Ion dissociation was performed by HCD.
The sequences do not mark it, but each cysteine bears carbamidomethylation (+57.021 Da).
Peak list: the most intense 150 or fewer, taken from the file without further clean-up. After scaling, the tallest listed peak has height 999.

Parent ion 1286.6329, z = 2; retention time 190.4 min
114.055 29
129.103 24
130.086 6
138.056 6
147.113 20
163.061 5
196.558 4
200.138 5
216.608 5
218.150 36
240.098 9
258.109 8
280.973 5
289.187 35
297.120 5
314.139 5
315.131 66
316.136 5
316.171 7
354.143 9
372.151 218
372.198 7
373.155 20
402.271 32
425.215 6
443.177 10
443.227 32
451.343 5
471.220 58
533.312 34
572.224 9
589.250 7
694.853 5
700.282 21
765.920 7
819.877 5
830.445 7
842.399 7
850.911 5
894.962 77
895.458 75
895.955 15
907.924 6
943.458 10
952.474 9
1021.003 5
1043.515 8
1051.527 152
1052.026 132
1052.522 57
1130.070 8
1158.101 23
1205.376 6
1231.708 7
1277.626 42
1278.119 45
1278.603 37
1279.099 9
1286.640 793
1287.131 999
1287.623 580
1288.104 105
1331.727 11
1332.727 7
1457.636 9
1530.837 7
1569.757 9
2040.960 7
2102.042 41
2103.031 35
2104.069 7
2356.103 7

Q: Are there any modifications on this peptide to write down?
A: Yes (acetylation on the N-terminus).

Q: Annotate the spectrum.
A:
| m/z | ion |
|---|---|
| 114.055 | b1 |
| 129.103 | y1-H2O |
| 130.086 | y1-NH3 |
| 147.113 | y1 |
| 200.138 | y2-H2O |
| 218.150 | y2 |
| 240.098 | b3-H2O |
| 258.109 | b3 |
| 289.187 | y3 |
| 297.120 | b4-H2O |
| 315.131 | b4 |
| 316.136 | b4 iso1 |
| 316.171 | MLA internal |
| 354.143 | b5-H2O |
| 372.151 | b5 |
| 373.155 | b5 iso1 |
| 402.271 | y4 |
| 443.177 | PTDE internal |
| 443.227 | a6 |
| 471.220 | b6 |
| 533.312 | y5 |
| 572.224 | PTDEE internal |
| 700.282 | PTDEEQ internal |
| 765.920 | y14^2+ |
| 830.445 | y15^2+ |
| 894.962 | y16^2+ |
| 895.458 | y16^2+ iso1 |
| 895.955 | y16^2+ iso2 |
| 952.474 | y17^2+ |
| 1051.527 | y19^2+ |
| 1052.026 | y19^2+ iso1 |
| 1052.522 | y19^2+ iso2 |
| 1277.626 | precursor-H2O^2+ |
| 1278.119 | precursor-H2O^2+ iso1 |
| 1286.640 | precursor^2+ |
| 1287.131 | precursor^2+ iso1 |
| 1287.623 | precursor^2+ iso2 |
| 1331.727 | y12 |
| 1332.727 | y12 iso1 |
| 1530.837 | y14 |
| 2102.042 | y19 |
| 2103.031 | y19 iso1 |

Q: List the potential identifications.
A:
#1 (+42.01)-ASGGGVPTDEEQATGLEREIMLAAK | 99%

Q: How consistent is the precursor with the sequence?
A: The calculated m/z equals 1286.6316; accordingly, the error equals +1.0 ppm.

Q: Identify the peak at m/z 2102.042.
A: The m/z 2102.042 peak is y19, meaning the last 19 residues (PTDEEQATGLEREIMLAAK), charge 1+.